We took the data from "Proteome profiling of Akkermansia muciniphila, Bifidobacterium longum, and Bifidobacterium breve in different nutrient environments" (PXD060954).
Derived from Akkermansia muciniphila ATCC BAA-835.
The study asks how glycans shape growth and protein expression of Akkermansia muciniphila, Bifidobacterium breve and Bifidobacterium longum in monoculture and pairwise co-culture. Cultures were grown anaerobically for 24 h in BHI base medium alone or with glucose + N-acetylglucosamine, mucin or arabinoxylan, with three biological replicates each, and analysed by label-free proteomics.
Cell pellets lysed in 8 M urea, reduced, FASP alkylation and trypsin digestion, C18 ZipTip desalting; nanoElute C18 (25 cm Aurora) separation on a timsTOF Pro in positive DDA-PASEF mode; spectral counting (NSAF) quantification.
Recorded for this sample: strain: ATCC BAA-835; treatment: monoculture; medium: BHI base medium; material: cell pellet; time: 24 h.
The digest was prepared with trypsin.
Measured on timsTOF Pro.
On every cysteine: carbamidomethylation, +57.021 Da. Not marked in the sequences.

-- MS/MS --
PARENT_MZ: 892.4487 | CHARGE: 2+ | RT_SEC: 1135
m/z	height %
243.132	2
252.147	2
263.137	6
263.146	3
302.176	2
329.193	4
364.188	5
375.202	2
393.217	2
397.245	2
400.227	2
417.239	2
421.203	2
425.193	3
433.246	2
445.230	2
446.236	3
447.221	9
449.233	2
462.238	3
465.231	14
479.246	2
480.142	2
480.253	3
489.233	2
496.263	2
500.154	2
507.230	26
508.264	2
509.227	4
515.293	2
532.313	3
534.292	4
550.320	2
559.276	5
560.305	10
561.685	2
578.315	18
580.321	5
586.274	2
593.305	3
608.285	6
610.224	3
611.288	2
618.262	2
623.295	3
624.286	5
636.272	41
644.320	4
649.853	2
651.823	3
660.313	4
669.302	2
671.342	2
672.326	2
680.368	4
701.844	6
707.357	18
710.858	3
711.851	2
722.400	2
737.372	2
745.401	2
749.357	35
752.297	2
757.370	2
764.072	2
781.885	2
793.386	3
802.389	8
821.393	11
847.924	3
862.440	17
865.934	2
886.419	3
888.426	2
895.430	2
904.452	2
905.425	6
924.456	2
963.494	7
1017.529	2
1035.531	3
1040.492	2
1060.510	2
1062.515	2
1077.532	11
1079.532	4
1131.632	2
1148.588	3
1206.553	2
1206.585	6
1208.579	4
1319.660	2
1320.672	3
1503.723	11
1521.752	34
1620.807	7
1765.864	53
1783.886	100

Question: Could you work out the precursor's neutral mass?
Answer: 1782.883 Da, from (m/z − 1.00728) × 2.

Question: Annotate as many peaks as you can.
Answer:
507.230  y4
636.272  y5
749.357  y6
862.440  y7
963.494  y8
1077.532  y9
1206.585  y10
1319.660  y11
710.858  y12^2
1521.752  y13
1620.807  y14
263.137  b2
364.188  b3
465.231  b4
578.315  b5
707.357  b6
821.393  b7
1035.531  b9
618.262  y5-H2O
1060.510  y9-NH3
651.823  y11-NH3^2
701.844  y12-H2O^2
1503.723  y13-H2O
802.389  y14-NH3^2
447.221  b4-H2O
560.305  b5-H2O
905.425  b8-NH3
1017.529  b9-H2O
550.320  a5
1783.886  precursor
243.132  int LE
445.230  int TTLE
1320.672  y11 iso1

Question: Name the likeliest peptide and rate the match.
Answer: YVTTLENTLIETCAR (prob. 99%)

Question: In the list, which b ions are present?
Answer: b2, b3, b4, b5, b6, b7 and b9.

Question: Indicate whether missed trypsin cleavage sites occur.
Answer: No.

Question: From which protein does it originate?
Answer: Octanoyltransferase (lipB, B2UPW7), residues 101 to 115.